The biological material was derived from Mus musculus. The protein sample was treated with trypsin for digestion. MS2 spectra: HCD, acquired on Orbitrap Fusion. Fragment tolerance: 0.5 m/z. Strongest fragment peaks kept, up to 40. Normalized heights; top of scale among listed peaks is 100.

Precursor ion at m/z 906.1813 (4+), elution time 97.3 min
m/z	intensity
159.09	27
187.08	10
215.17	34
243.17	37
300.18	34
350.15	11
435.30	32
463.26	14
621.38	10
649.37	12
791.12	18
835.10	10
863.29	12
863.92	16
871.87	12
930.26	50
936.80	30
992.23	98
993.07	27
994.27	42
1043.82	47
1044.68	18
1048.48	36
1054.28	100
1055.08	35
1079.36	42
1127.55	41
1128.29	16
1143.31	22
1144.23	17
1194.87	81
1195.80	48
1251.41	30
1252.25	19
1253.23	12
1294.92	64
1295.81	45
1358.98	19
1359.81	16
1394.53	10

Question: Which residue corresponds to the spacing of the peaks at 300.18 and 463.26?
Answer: A difference of 163.08 is observed; it matches tyrosine (Y), residue mass 163.06.

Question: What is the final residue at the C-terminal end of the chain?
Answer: That is arginine (R).

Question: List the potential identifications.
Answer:
- LEGYWGEAQSLCQAVDEHLRETQAQYQALER	firm, 99%

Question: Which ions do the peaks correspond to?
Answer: {"159.09": "imm. W", "215.17": "a2", "243.17": "b2", "300.18": "b3", "463.26": "b4", "621.38": "a5", "649.37": "b5", "871.87": "y14(2+)", "930.26": "y24(3+)", "936.80": "y15(2+)", "992.23": "y26(3+)", "994.27": "y16(2+)", "1043.82": "y17(2+)", "1054.28": "y27(3+)", "1079.36": "y18(2+)", "1127.55": "y29(3+)", "1143.31": "y19(2+)", "1194.87": "y20(2+)", "1251.41": "y21(2+)", "1294.92": "y22(2+)", "1358.98": "y23(2+)", "1394.53": "y24(2+)"}

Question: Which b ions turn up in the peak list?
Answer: b2, b3, b4 and b5.

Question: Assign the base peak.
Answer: The m/z 1054.28 peak is y27(3+), meaning the last 27 residues (WGEAQSLCQAVDEHLRETQAQYQALER), charge 3+.

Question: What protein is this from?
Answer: Neurabin-2 (Ppp1r9b, Q6R891), residues 723 to 753.